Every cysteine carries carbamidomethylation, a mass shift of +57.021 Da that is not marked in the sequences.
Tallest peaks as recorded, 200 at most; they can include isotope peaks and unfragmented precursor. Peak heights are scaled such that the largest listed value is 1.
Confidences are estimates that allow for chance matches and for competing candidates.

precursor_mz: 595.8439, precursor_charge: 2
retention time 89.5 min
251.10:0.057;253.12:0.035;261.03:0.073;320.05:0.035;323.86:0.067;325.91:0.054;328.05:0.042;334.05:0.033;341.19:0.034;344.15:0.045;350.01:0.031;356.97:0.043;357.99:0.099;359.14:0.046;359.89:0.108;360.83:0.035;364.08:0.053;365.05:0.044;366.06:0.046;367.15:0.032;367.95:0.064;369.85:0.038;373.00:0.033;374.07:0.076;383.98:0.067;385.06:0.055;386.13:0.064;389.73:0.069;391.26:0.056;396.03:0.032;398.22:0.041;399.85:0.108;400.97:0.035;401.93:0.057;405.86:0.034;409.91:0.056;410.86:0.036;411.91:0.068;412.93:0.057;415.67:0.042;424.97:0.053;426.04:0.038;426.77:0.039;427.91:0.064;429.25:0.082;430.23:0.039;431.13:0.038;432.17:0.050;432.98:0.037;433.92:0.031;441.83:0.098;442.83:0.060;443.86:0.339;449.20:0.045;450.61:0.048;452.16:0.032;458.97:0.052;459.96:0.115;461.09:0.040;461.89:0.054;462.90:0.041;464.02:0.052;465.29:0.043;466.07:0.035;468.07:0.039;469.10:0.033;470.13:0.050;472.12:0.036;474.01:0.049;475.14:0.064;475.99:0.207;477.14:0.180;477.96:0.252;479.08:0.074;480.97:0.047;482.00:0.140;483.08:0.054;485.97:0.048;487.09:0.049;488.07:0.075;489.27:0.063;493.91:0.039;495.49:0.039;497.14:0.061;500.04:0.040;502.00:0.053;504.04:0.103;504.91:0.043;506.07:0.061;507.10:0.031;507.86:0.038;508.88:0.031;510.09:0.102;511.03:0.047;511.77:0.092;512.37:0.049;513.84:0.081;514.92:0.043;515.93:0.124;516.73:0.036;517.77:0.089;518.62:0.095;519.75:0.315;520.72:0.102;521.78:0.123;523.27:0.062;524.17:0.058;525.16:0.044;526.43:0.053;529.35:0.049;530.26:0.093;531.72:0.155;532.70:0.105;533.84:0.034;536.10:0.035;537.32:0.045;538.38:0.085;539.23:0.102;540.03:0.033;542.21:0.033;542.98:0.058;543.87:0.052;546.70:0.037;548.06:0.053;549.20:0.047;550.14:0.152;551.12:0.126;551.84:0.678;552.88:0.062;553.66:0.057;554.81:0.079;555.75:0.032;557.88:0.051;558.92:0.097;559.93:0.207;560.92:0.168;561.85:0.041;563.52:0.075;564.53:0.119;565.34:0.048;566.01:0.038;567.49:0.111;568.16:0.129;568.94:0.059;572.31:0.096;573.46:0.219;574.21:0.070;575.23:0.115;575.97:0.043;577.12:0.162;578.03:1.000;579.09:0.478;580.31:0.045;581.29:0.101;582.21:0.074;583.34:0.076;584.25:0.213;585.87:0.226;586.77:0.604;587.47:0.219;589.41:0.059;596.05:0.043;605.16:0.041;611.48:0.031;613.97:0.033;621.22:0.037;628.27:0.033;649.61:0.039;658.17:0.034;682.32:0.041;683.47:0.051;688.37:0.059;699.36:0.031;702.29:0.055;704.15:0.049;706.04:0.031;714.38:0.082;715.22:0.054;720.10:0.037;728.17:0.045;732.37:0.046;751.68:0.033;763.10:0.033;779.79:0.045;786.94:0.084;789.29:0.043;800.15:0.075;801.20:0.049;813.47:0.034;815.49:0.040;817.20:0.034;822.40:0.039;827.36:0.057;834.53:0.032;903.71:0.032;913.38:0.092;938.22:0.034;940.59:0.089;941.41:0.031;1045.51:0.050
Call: SM(diox)LLLNLINK
Conf.: 85%
Mods: dioxidation on M2
Molecular formula: C52H95N13O16S
Share of listed intensity explained: 7%
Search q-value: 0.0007
Source protein: Transcription antitermination protein RfaH (rfaH, P0AFW1)
Order taken from the database: S1-M2, L5-K10
Peaks accounted for:
251.10	b2
357.99	y6^2
572.31	b5-18
586.77	precursor-18^2
714.38	y6
940.59	y8
941.41	y8 M+1

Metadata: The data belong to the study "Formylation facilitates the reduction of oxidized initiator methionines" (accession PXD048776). The sample was prepared from Escherichia coli. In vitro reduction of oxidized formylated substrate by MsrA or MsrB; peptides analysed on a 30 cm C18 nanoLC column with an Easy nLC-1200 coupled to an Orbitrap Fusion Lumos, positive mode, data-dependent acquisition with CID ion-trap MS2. Conditions of this sample: method: C18 nanoLC, Orbitrap Fusion Lumos, positive mode, DDA CID. Protease used: trypsin. Frag. method: CID. Fragment tolerance: 0.5 m/z.